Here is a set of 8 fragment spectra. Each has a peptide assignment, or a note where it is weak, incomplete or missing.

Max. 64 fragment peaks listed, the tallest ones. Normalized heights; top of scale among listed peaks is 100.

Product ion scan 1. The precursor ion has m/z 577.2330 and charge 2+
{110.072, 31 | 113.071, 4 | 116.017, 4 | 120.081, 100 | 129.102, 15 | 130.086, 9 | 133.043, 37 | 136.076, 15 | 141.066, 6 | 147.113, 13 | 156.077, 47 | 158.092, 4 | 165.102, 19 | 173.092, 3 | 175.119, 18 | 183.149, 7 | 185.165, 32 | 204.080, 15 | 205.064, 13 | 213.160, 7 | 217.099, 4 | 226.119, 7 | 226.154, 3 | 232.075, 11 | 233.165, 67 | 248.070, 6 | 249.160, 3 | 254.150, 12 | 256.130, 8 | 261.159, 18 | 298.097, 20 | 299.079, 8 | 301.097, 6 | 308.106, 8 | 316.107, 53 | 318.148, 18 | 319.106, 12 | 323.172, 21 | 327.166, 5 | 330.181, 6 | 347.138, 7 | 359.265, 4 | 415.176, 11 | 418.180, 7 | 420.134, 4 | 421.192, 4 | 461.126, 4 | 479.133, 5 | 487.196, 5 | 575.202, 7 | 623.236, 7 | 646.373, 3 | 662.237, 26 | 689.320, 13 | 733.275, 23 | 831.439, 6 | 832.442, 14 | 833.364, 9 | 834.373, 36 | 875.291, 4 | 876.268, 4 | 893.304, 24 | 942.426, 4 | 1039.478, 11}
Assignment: IFC[Carbamidomethyl]ASC[Carbamidomethyl]VC[Carbamidomethyl]H (confident, 99%)
Mass error: -0.0 ppm
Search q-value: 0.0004
Source protein: Rab GTPase-binding effector protein 1 isoform X1 (LOC118269293, A0A9R0EK06)
Fragment matches:
{110.072, 31 = immonium H | 113.071, 4 = ? | 116.017, 4 = ? | 120.081, 100 = immonium F | 129.102, 15 = ? | 130.086, 9 = ? | 133.043, 37 = immonium C(cam) | 136.076, 15 = ? | 141.066, 6 = ? | 147.113, 13 = ? | 156.077, 47 = y1 | 158.092, 4 = ? | 165.102, 19 = ? | 173.092, 3 = ? | 175.119, 18 = ? | 183.149, 7 = ? | 185.165, 32 = ? | 204.080, 15 = internal C[Carbamidomethyl]A-CO | 205.064, 13 = ? | 213.160, 7 = ? | 217.099, 4 = ? | 226.119, 7 = ? | 226.154, 3 = ? | 232.075, 11 = internal C[Carbamidomethyl]A | 233.165, 67 = a2 | 248.070, 6 = internal SC[Carbamidomethyl] | 249.160, 3 = ? | 254.150, 12 = ? | 256.130, 8 = ? | 261.159, 18 = b2 | 298.097, 20 = y2-H2O | 299.079, 8 = ? | 301.097, 6 = internal C[Carbamidomethyl]AS-H2O | 308.106, 8 = internal FC[Carbamidomethyl] | 316.107, 53 = y2 | 318.148, 18 = ? | 319.106, 12 = internal C[Carbamidomethyl]AS | 323.172, 21 = ? | 327.166, 5 = ? | 330.181, 6 = ? | 347.138, 7 = internal SC[Carbamidomethyl]V | 359.265, 4 = ? | 415.176, 11 = y3 | 418.180, 7 = ? | 420.134, 4 = internal C[Carbamidomethyl]VC[Carbamidomethyl] | 421.192, 4 = b3 | 461.126, 4 = ? | 479.133, 5 = ? | 487.196, 5 = ? | 575.202, 7 = y4 | 623.236, 7 = ? | 646.373, 3 = ? | 662.237, 26 = y5 | 689.320, 13 = ? | 733.275, 23 = y6 | 831.439, 6 = ? | 832.442, 14 = ? | 833.364, 9 = ? | 834.373, 36 = ? | 875.291, 4 = y7-H2O | 876.268, 4 = ? | 893.304, 24 = y7 | 942.426, 4 = ? | 1039.478, 11 = ?}

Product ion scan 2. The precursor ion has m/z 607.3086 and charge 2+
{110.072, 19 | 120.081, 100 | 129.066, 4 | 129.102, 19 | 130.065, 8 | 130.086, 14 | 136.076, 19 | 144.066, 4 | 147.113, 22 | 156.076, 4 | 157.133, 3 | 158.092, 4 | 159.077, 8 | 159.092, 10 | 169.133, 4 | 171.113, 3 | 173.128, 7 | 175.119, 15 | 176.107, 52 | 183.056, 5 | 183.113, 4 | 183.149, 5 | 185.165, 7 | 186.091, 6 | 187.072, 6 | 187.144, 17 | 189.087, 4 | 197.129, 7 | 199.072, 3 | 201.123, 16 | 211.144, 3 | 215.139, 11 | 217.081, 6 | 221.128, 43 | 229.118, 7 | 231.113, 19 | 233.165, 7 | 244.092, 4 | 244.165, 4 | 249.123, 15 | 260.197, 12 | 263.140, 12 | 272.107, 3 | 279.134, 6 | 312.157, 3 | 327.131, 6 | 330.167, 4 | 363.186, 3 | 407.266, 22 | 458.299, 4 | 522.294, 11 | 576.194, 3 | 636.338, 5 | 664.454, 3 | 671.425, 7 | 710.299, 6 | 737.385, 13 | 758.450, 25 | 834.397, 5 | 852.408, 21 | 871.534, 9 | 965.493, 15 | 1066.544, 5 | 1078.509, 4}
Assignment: FTLDTNN[Deamidated]FIK (fairly confident, 95%)
Mass error: -0.0 ppm
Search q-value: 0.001
Fragment matches:
{110.072, 19 = ? | 120.081, 100 = immonium F | 129.066, 4 = ? | 129.102, 19 = y1-H2O | 130.065, 8 = ? | 130.086, 14 = y1-NH3 | 136.076, 19 = ? | 144.066, 4 = ? | 147.113, 22 = y1 | 156.076, 4 = ? | 157.133, 3 = ? | 158.092, 4 = ? | 159.077, 8 = ? | 159.092, 10 = ? | 169.133, 4 = ? | 171.113, 3 = ? | 173.128, 7 = ? | 175.119, 15 = ? | 176.107, 52 = ? | 183.056, 5 = ? | 183.113, 4 = ? | 183.149, 5 = ? | 185.165, 7 = ? | 186.091, 6 = ? | 187.072, 6 = ? | 187.144, 17 = internal TL-CO | 189.087, 4 = internal DT-CO | 197.129, 7 = internal TL-H2O | 199.072, 3 = internal DT-H2O | 201.123, 16 = internal LD-CO | 211.144, 3 = ? | 215.139, 11 = internal TL | 217.081, 6 = internal DT | 221.128, 43 = a2 | 229.118, 7 = internal LD | 231.113, 19 = b2-H2O | 233.165, 7 = ? | 244.092, 4 = ? | 244.165, 4 = ? | 249.123, 15 = b2 | 260.197, 12 = y2 | 263.140, 12 = ? | 272.107, 3 = ? | 279.134, 6 = ? | 312.157, 3 = internal TLD-H2O | 327.131, 6 = ? | 330.167, 4 = internal TLD | 363.186, 3 = ? | 407.266, 22 = y3 | 458.299, 4 = ? | 522.294, 11 = y4 | 576.194, 3 = ? | 636.338, 5 = y5 | 664.454, 3 = ? | 671.425, 7 = ? | 710.299, 6 = ? | 737.385, 13 = y6 | 758.450, 25 = ? | 834.397, 5 = y7-H2O | 852.408, 21 = y7 | 871.534, 9 = ? | 965.493, 15 = y8 | 1066.544, 5 = y9 | 1078.509, 4 = ?}

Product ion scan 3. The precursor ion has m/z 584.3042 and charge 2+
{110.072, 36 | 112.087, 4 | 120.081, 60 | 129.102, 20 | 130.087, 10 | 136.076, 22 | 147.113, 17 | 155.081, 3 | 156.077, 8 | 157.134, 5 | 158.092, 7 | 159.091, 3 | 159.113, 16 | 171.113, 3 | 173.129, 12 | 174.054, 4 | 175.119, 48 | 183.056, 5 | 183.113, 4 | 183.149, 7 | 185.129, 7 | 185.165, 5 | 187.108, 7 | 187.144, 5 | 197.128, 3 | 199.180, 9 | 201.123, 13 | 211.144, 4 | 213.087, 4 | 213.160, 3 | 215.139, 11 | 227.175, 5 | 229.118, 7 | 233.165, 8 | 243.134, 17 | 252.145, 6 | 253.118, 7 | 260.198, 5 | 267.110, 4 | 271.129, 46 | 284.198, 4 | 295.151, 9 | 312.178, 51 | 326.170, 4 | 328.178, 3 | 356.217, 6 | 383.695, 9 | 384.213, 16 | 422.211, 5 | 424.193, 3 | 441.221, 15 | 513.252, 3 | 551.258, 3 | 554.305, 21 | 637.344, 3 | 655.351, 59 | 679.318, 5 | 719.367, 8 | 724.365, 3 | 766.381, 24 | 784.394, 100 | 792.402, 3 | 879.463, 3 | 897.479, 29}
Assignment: [Formyl]-ELIETLEHR (fairly confident, 85%)
Mass error: +0.6 ppm
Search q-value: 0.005
Fragment matches:
{110.072, 36 = immonium H | 112.087, 4 = immonium R-NH3 | 120.081, 60 = ? | 129.102, 20 = ? | 130.087, 10 = ? | 136.076, 22 = ? | 147.113, 17 = ? | 155.081, 3 = ? | 156.077, 8 = ? | 157.134, 5 = ? | 158.092, 7 = y1-NH3 | 159.091, 3 = ? | 159.113, 16 = ? | 171.113, 3 = ? | 173.129, 12 = ? | 174.054, 4 = ? | 175.119, 48 = y1 | 183.056, 5 = ? | 183.113, 4 = ? | 183.149, 7 = ? | 185.129, 7 = ? | 185.165, 5 = ? | 187.108, 7 = ? | 187.144, 5 = internal TL-CO | 197.128, 3 = internal TL-H2O | 199.180, 9 = internal LI-CO | 201.123, 13 = ? | 211.144, 4 = ? | 213.087, 4 = ? | 213.160, 3 = ? | 215.139, 11 = internal TL | 227.175, 5 = internal LI | 229.118, 7 = ? | 233.165, 8 = ? | 243.134, 17 = a2 | 252.145, 6 = ? | 253.118, 7 = b2-H2O | 260.198, 5 = ? | 267.110, 4 = internal EH | 271.129, 46 = b2 | 284.198, 4 = ? | 295.151, 9 = y2-NH3 | 312.178, 51 = y2 | 326.170, 4 = ? | 328.178, 3 = y5^2+ | 356.217, 6 = a3 | 383.695, 9 = y6-H2O^2+ | 384.213, 16 = b3 | 422.211, 5 = ? | 424.193, 3 = y3-NH3 | 441.221, 15 = y3 | 513.252, 3 = b4 | 551.258, 3 = ? | 554.305, 21 = y4 | 637.344, 3 = y5-H2O | 655.351, 59 = y5 | 679.318, 5 = ? | 719.367, 8 = ? | 724.365, 3 = ? | 766.381, 24 = y6-H2O | 784.394, 100 = y6 | 792.402, 3 = ? | 879.463, 3 = y7-H2O | 897.479, 29 = y7}

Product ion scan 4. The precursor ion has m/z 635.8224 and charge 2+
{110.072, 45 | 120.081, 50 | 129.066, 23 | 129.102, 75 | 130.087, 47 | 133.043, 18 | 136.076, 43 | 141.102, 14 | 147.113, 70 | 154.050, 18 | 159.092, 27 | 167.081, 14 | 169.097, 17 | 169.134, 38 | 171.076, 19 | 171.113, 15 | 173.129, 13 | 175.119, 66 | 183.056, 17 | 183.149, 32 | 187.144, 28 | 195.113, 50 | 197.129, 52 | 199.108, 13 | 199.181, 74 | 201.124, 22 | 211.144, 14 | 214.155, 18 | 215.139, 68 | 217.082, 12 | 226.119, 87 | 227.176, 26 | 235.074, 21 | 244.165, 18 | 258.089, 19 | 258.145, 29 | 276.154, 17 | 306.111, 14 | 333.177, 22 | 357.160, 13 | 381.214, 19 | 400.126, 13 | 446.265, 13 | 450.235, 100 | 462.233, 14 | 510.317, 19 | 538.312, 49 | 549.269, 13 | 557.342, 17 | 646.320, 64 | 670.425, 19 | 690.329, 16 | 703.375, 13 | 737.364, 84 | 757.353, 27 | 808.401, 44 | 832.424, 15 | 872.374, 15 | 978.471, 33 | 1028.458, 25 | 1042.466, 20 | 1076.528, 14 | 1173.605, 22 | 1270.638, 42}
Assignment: PPLMEGEALASR (tentative, 60%)
Fragment matches:
{110.072, 45 = ? | 120.081, 50 = ? | 129.066, 23 = ? | 129.102, 75 = ? | 130.087, 47 = ? | 133.043, 18 = ? | 136.076, 43 = ? | 141.102, 14 = ? | 147.113, 70 = ? | 154.050, 18 = ? | 159.092, 27 = ? | 167.081, 14 = ? | 169.097, 17 = ? | 169.134, 38 = ? | 171.076, 19 = ? | 171.113, 15 = ? | 173.129, 13 = ? | 175.119, 66 = y1 | 183.056, 17 = ? | 183.149, 32 = ? | 187.144, 28 = ? | 195.113, 50 = b2 | 197.129, 52 = ? | 199.108, 13 = ? | 199.181, 74 = ? | 201.124, 22 = ? | 211.144, 14 = ? | 214.155, 18 = ? | 215.139, 68 = ? | 217.082, 12 = ? | 226.119, 87 = ? | 227.176, 26 = ? | 235.074, 21 = ? | 244.165, 18 = ? | 258.089, 19 = ? | 258.145, 29 = ? | 276.154, 17 = ? | 306.111, 14 = ? | 333.177, 22 = ? | 357.160, 13 = ? | 381.214, 19 = ? | 400.126, 13 = ? | 446.265, 13 = y4 | 450.235, 100 = ? | 462.233, 14 = ? | 510.317, 19 = ? | 538.312, 49 = ? | 549.269, 13 = ? | 557.342, 17 = ? | 646.320, 64 = ? | 670.425, 19 = ? | 690.329, 16 = ? | 703.375, 13 = y7 | 737.364, 84 = ? | 757.353, 27 = ? | 808.401, 44 = ? | 832.424, 15 = y8 | 872.374, 15 = ? | 978.471, 33 = ? | 1028.458, 25 = ? | 1042.466, 20 = ? | 1076.528, 14 = y10 | 1173.605, 22 = y11 | 1270.638, 42 = ?}

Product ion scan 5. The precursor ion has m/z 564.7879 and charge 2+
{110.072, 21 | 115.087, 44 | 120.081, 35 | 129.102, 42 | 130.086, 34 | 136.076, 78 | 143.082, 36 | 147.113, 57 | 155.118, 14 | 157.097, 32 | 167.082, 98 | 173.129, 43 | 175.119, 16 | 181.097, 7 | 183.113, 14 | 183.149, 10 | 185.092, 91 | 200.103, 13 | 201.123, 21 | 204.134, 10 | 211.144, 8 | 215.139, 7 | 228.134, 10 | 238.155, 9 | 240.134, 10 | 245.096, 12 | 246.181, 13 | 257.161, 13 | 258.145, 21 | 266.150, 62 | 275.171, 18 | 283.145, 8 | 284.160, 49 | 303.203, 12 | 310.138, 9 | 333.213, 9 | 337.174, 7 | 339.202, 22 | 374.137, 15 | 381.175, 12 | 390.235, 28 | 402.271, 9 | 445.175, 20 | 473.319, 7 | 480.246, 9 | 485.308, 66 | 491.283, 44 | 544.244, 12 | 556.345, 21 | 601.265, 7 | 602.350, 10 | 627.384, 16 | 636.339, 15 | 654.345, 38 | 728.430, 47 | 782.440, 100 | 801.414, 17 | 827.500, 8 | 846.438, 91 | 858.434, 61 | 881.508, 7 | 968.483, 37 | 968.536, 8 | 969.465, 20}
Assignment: AAQGFYTGSVK (confident, 99%)
Mass error: +0.1 ppm
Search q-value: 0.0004
Fragment matches:
{110.072, 21 = ? | 115.087, 44 = a2 | 120.081, 35 = immonium F | 129.102, 42 = y1-H2O | 130.086, 34 = y1-NH3 | 136.076, 78 = immonium Y | 143.082, 36 = b2 | 147.113, 57 = y1 | 155.118, 14 = ? | 157.097, 32 = ? | 167.082, 98 = ? | 173.129, 43 = ? | 175.119, 16 = ? | 181.097, 7 = ? | 183.113, 14 = ? | 183.149, 10 = ? | 185.092, 91 = ? | 200.103, 13 = ? | 201.123, 21 = ? | 204.134, 10 = ? | 211.144, 8 = ? | 215.139, 7 = ? | 228.134, 10 = ? | 238.155, 9 = ? | 240.134, 10 = ? | 245.096, 12 = ? | 246.181, 13 = y2 | 257.161, 13 = ? | 258.145, 21 = ? | 266.150, 62 = ? | 275.171, 18 = ? | 283.145, 8 = ? | 284.160, 49 = ? | 303.203, 12 = ? | 310.138, 9 = ? | 333.213, 9 = y3 | 337.174, 7 = ? | 339.202, 22 = ? | 374.137, 15 = ? | 381.175, 12 = ? | 390.235, 28 = y4 | 402.271, 9 = ? | 445.175, 20 = ? | 473.319, 7 = ? | 480.246, 9 = ? | 485.308, 66 = ? | 491.283, 44 = y5 | 544.244, 12 = ? | 556.345, 21 = ? | 601.265, 7 = ? | 602.350, 10 = ? | 627.384, 16 = ? | 636.339, 15 = y6-H2O | 654.345, 38 = y6 | 728.430, 47 = ? | 782.440, 100 = ? | 801.414, 17 = y7 | 827.500, 8 = ? | 846.438, 91 = ? | 858.434, 61 = y8 | 881.508, 7 = ? | 968.483, 37 = y9-H2O | 968.536, 8 = ? | 969.465, 20 = y9-NH3}

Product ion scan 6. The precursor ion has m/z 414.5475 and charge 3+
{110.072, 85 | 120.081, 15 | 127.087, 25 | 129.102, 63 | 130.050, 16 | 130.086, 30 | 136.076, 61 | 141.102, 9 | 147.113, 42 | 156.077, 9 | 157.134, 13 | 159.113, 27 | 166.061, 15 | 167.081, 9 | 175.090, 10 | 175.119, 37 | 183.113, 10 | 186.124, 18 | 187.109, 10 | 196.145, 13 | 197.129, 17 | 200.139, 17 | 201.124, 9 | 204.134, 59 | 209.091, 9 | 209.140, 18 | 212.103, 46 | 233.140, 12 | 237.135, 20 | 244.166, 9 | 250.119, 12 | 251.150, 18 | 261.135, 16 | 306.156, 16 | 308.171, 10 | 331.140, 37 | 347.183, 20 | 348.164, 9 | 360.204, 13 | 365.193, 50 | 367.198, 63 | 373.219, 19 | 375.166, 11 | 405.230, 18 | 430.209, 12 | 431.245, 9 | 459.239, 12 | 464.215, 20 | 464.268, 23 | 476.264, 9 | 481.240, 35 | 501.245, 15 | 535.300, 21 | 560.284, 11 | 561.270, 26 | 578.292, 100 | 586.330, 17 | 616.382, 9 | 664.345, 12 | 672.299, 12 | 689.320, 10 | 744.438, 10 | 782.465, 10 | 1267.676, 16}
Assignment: NIHVAEPNYGK (confident, 99%)
Mass error: +0.5 ppm
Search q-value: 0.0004
Fragment matches:
{110.072, 85 = immonium H | 120.081, 15 = ? | 127.087, 25 = ? | 129.102, 63 = y1-H2O | 130.050, 16 = ? | 130.086, 30 = y1-NH3 | 136.076, 61 = immonium Y | 141.102, 9 = ? | 147.113, 42 = y1 | 156.077, 9 = ? | 157.134, 13 = ? | 159.113, 27 = ? | 166.061, 15 = ? | 167.081, 9 = ? | 175.090, 10 = ? | 175.119, 37 = ? | 183.113, 10 = ? | 186.124, 18 = y2-H2O | 187.109, 10 = y2-NH3 | 196.145, 13 = ? | 197.129, 17 = ? | 200.139, 17 = a2 | 201.124, 9 = ? | 204.134, 59 = y2 | 209.091, 9 = ? | 209.140, 18 = internal HV-CO | 212.103, 46 = internal PN | 233.140, 12 = ? | 237.135, 20 = internal HV | 244.166, 9 = ? | 250.119, 12 = ? | 251.150, 18 = internal IH | 261.135, 16 = ? | 306.156, 16 = ? | 308.171, 10 = internal HVA | 331.140, 37 = ? | 347.183, 20 = b3-H2O | 348.164, 9 = b3-NH3 | 360.204, 13 = ? | 365.193, 50 = b3 | 367.198, 63 = y3 | 373.219, 19 = ? | 375.166, 11 = internal PNY | 405.230, 18 = ? | 430.209, 12 = ? | 431.245, 9 = ? | 459.239, 12 = ? | 464.215, 20 = y4-NH3 | 464.268, 23 = ? | 476.264, 9 = ? | 481.240, 35 = y4 | 501.245, 15 = ? | 535.300, 21 = b5 | 560.284, 11 = ? | 561.270, 26 = y5-NH3 | 578.292, 100 = y5 | 586.330, 17 = ? | 616.382, 9 = ? | 664.345, 12 = b6 | 672.299, 12 = ? | 689.320, 10 = y6-H2O | 744.438, 10 = ? | 782.465, 10 = ? | 1267.676, 16 = ?}

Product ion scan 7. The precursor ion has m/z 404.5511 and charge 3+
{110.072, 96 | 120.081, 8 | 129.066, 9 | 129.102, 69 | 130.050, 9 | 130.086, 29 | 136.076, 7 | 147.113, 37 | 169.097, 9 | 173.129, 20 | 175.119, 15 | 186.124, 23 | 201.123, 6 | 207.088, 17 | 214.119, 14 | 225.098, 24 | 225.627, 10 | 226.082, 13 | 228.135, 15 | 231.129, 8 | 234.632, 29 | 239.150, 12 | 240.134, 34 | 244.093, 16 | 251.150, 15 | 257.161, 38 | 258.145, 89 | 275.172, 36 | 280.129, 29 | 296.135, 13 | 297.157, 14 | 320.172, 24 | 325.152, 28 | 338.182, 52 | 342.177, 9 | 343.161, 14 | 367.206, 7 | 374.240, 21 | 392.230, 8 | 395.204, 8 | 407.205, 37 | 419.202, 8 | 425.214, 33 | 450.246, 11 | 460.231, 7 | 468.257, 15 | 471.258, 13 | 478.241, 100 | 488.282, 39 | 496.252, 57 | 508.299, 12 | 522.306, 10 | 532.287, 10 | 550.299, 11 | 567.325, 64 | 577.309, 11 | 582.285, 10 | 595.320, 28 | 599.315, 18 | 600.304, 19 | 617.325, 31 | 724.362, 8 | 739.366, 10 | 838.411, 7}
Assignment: SLHSAVENVQK (confident, 99%)
Mass error: +0.7 ppm
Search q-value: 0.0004
Source protein: H/ACA ribonucleoprotein complex subunit 4 (LOC118278586, A0A2H1VJ55)
Fragment matches:
{110.072, 96 = immonium H | 120.081, 8 = ? | 129.066, 9 = ? | 129.102, 69 = y1-H2O | 130.050, 9 = ? | 130.086, 29 = y1-NH3 | 136.076, 7 = ? | 147.113, 37 = y1 | 169.097, 9 = ? | 173.129, 20 = a2 | 175.119, 15 = ? | 186.124, 23 = internal NV-CO | 201.123, 6 = b2 | 207.088, 17 = internal HS-H2O | 214.119, 14 = internal NV | 225.098, 24 = internal HS | 225.627, 10 = ? | 226.082, 13 = internal EN-H2O | 228.135, 15 = internal VQ | 231.129, 8 = ? | 234.632, 29 = ? | 239.150, 12 = ? | 240.134, 34 = ? | 244.093, 16 = internal EN | 251.150, 15 = internal LH | 257.161, 38 = y2-H2O | 258.145, 89 = y2-NH3 | 275.172, 36 = y2 | 280.129, 29 = ? | 296.135, 13 = internal HSA | 297.157, 14 = ? | 320.172, 24 = b3-H2O | 325.152, 28 = internal VEN-H2O | 338.182, 52 = b3 | 342.177, 9 = internal NVQ | 343.161, 14 = internal VEN | 367.206, 7 = ? | 374.240, 21 = y3 | 392.230, 8 = ? | 395.204, 8 = internal HSAV | 407.205, 37 = b4-H2O | 419.202, 8 = ? | 425.214, 33 = b4 | 450.246, 11 = ? | 460.231, 7 = b9-H2O^2+ | 468.257, 15 = a5 | 471.258, 13 = y4-NH3 | 478.241, 100 = b5-H2O | 488.282, 39 = y4 | 496.252, 57 = b5 | 508.299, 12 = ? | 522.306, 10 = ? | 532.287, 10 = ? | 550.299, 11 = ? | 567.325, 64 = a6 | 577.309, 11 = b6-H2O | 582.285, 10 = ? | 595.320, 28 = b6 | 599.315, 18 = y5-H2O | 600.304, 19 = y5-NH3 | 617.325, 31 = y5 | 724.362, 8 = b7 | 739.366, 10 = ? | 838.411, 7 = b8}

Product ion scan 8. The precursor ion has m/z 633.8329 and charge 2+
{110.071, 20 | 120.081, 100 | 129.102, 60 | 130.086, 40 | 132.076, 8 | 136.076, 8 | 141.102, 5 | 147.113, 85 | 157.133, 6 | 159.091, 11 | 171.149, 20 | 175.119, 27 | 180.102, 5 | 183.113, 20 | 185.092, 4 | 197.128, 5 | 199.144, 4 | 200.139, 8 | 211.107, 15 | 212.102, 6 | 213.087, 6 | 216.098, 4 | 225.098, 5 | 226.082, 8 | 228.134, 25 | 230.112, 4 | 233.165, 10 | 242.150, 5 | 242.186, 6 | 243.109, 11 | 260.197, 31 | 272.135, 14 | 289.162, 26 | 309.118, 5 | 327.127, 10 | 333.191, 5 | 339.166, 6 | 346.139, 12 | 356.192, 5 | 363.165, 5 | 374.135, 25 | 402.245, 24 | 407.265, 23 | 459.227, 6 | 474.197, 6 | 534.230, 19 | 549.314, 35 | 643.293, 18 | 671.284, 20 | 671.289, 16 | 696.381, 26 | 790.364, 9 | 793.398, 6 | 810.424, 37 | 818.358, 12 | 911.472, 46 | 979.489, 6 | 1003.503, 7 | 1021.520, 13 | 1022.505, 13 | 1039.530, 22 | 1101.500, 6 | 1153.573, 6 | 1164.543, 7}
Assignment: LNQTNFFINR (confident, 99%)
Mass error: -0.3 ppm
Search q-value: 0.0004
Fragment matches:
{110.071, 20 = ? | 120.081, 100 = immonium F | 129.102, 60 = ? | 130.086, 40 = ? | 132.076, 8 = ? | 136.076, 8 = ? | 141.102, 5 = ? | 147.113, 85 = ? | 157.133, 6 = ? | 159.091, 11 = ? | 171.149, 20 = ? | 175.119, 27 = y1 | 180.102, 5 = ? | 183.113, 20 = ? | 185.092, 4 = ? | 197.128, 5 = ? | 199.144, 4 = ? | 200.139, 8 = a2 | 211.107, 15 = b2-NH3 | 212.102, 6 = internal QT-H2O | 213.087, 6 = ? | 216.098, 4 = internal TN | 225.098, 5 = ? | 226.082, 8 = ? | 228.134, 25 = b2 | 230.112, 4 = internal QT | 233.165, 10 = ? | 242.150, 5 = ? | 242.186, 6 = ? | 243.109, 11 = internal NQ | 260.197, 31 = ? | 272.135, 14 = y2-NH3 | 289.162, 26 = y2 | 309.118, 5 = ? | 327.127, 10 = ? | 333.191, 5 = ? | 339.166, 6 = b3-NH3 | 346.139, 12 = ? | 356.192, 5 = b3 | 363.165, 5 = internal TNF | 374.135, 25 = ? | 402.245, 24 = y3 | 407.265, 23 = ? | 459.227, 6 = ? | 474.197, 6 = ? | 534.230, 19 = ? | 549.314, 35 = y4 | 643.293, 18 = ? | 671.284, 20 = ? | 671.289, 16 = ? | 696.381, 26 = y5 | 790.364, 9 = ? | 793.398, 6 = y6-NH3 | 810.424, 37 = y6 | 818.358, 12 = ? | 911.472, 46 = y7 | 979.489, 6 = ? | 1003.503, 7 = ? | 1021.520, 13 = y8-H2O | 1022.505, 13 = y8-NH3 | 1039.530, 22 = y8 | 1101.500, 6 = ? | 1153.573, 6 = y9 | 1164.543, 7 = ?}

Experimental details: The study's record names Spodoptera frugiperda and Trichoplusia ni. The proteins were cleaved with trypsin. Processing: isotope clusters collapsed and converted to charge 1; other peaks left as measured.